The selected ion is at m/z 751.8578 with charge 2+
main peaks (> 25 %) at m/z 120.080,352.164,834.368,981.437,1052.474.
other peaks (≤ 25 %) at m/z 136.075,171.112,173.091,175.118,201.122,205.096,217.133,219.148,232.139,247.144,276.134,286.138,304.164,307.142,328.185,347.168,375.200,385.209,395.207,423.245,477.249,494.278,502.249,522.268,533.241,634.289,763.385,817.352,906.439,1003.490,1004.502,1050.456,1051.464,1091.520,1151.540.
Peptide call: FGFVAFAETWN[Deamidated]GR
Confidence: 99%
Formula: C72H95N17O19
Error: +1.4 ppm
Backbone bonds with an ion: 10 of 12
Observed mass: 1501.701 Da
Residues whose order the peaks leave open: F1-G2, A7-E8
Explained peaks:
175.118 y(1)
232.139 y(2)
347.168 y(3)
533.241 y(4)
634.289 y(5)
834.368 y(7)
981.437 y(8)
1052.474 y(9)
1151.540 y(10)
205.096 b(2)
352.164 b(3)
522.268 b(5)
171.112 internal VA
219.148 internal FV-CO
247.144 internal FV
304.164 internal GFV
375.200 internal GFVA
120.080 immonium F

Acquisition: Recorded for this sample: organism: Synechococcus; treatment: cyanophage infection. The peptides result from digestion with trypsin. Instrument used: Q Exactive. Fragmentation used: HCD.